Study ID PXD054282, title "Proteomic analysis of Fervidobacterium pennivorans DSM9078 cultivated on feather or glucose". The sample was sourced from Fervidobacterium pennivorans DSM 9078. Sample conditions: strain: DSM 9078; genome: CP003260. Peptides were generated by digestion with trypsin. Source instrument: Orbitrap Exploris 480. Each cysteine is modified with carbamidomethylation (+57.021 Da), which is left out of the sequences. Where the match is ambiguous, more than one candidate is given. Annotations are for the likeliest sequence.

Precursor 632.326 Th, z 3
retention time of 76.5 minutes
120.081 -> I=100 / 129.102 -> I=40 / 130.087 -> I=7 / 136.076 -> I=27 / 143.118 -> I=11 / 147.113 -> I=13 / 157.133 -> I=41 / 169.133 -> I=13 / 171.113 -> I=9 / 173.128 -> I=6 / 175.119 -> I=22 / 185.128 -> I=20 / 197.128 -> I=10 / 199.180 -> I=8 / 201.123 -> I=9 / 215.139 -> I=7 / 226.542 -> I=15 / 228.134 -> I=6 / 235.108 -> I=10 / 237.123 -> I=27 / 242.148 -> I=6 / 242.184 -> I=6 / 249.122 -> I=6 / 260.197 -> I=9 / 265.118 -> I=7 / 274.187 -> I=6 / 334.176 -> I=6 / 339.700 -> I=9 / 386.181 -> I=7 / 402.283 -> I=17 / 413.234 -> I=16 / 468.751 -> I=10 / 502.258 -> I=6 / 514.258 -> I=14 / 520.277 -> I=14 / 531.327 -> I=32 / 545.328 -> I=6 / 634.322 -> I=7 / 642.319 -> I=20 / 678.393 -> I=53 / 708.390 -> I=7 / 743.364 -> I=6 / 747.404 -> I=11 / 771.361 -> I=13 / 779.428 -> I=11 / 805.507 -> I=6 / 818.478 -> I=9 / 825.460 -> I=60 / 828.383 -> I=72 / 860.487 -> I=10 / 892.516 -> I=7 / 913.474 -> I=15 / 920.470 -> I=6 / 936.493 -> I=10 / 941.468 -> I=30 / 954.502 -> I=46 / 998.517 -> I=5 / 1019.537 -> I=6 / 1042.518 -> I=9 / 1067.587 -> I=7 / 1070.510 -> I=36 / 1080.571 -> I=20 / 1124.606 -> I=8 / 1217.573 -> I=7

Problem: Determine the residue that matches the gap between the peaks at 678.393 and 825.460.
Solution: The residue mass of phenylalanine (F) is 147.068, which matches the gap of 147.067.

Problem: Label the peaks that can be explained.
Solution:
m/z 175.12: y1
m/z 274.19: y2
m/z 402.28: y3
m/z 531.33: y4
m/z 678.39: y5
m/z 339.70: y5(2+)
m/z 825.46: y6
m/z 413.23: y6(2+)
m/z 954.50: y7
m/z 1067.59: y8
m/z 1124.61: y9
m/z 514.26: b4
m/z 642.32: b5
m/z 771.36: b6
m/z 386.18: b6(2+)
m/z 828.38: b7
m/z 941.47: b8
m/z 1070.51: b9
m/z 1217.57: b10
m/z 936.49: y7-H2O
m/z 468.75: y7-H2O(2+)
m/z 249.12: b4-NH3(2+)
m/z 743.36: a6
m/z 913.47: a8
m/z 1042.52: a9
m/z 143.12: GL-CO internal
m/z 171.11: GL internal
m/z 120.08: imm(F)

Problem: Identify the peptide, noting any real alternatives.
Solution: DRIEQEGLEFFEKVR
Confidence: 0.99

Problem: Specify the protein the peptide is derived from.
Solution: Thymidylate kinase (tmk, H9UC40), residues 146 to 160.